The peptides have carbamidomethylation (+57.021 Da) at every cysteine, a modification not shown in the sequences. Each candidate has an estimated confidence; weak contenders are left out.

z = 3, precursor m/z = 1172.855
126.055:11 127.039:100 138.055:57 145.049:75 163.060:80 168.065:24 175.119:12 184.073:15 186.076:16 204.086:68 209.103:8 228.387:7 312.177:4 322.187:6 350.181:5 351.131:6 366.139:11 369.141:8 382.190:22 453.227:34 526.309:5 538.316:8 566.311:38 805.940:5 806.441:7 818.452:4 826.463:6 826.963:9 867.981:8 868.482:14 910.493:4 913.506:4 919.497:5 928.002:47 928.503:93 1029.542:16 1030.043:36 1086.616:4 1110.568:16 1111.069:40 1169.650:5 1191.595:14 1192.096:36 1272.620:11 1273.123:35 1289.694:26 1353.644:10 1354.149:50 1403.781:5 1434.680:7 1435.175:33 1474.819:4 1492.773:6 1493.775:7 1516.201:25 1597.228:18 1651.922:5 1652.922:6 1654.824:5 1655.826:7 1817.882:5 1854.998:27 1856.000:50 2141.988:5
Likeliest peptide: MLHALPHIN(+1864.63)VTLHR (probable)
Modified residues: an N-glycan of composition HexNAc2Hex9 on N9
Elemental formula: C144H238N26O72S
Monoisotopic mass: 3515.5482 Da
Matched intensity: 54%
Residues the ladder does not order: M1-H3, P6-I8, N9-V10, T11-L12
Identified fragments:
138.055	HexNAc fragment
168.065	HexNAc-2H2O
175.119	y1
186.076	HexNAc-H2O
204.086	HexNAc
312.177	y2
322.187	int(LHA)
366.139	HexHexNAc
382.190	b3
453.227	b4
526.309	y4
538.316	a5
566.311	b5
826.463	Y0^2
826.963	Y0^2 isotope
913.506	b8
928.002	Y1^2
928.503	Y1^2 isotope
1029.542	Y2^2
1030.043	Y2^2 isotope
1086.616	y9
1110.568	Y3^2
1111.069	Y3^2 isotope
1191.595	Y4^2
1192.096	Y4^2 isotope
1272.620	Y5^2
1651.922	Y0
1652.922	Y0 isotope
1854.998	Y1
1856.000	Y1 isotope

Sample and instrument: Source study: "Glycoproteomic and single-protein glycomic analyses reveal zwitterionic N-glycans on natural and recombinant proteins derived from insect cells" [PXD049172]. The study's record names Spodoptera frugiperda and Trichoplusia ni. Conditions of this sample: strain: Sf9; material: whole cell lysate; medium: IPL-41 medium without additives; time: 4 days; extract: tryptic glycopeptides, IP-HILIC enriched; fraction: IP-HILIC fraction 35. Digestion protease: trypsin. Measured on Orbitrap Exploris 480.